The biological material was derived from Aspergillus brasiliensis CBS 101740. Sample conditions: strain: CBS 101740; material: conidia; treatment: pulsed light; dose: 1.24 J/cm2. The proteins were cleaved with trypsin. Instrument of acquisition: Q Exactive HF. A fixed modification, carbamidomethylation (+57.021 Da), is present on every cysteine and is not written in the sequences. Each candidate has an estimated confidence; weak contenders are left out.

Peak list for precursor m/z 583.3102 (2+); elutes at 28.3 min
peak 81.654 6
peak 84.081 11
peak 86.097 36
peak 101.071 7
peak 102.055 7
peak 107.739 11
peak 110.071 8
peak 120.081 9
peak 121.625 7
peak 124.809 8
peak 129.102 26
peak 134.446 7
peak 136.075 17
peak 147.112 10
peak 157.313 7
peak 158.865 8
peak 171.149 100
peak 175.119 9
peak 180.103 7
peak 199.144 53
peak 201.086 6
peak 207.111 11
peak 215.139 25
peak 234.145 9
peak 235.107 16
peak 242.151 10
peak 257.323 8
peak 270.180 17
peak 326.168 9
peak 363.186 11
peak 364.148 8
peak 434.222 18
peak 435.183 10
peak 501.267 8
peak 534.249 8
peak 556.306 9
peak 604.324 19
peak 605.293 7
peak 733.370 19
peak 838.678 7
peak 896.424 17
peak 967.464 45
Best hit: VVAYEAVAESK (confidence 99%)
PTMs: none | Theoretical neutral mass: 1164.6027 Da | Backbone bonds with an ion: 8 of 10 | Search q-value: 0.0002 | Taxon: Aspergillus brasiliensis | Order not fixed by the main ion series: A6-V7
Annotation: 84.08 [imm K-NH3], 102.06 [imm E], 129.10 [y1-H2O], 136.08 [imm Y], 147.11 [y1], 171.15 [a2], 199.14 [b2], 201.09 [internal EA], 207.11 [internal AY-CO], 234.15 [y2], 235.11 [internal AY], 270.18 [b3], 363.19 [y3], 364.15 [internal AYE], 434.22 [y4], 435.18 [internal AYEA], 604.32 [y6], 733.37 [y7], 896.42 [y8], 967.46 [y9]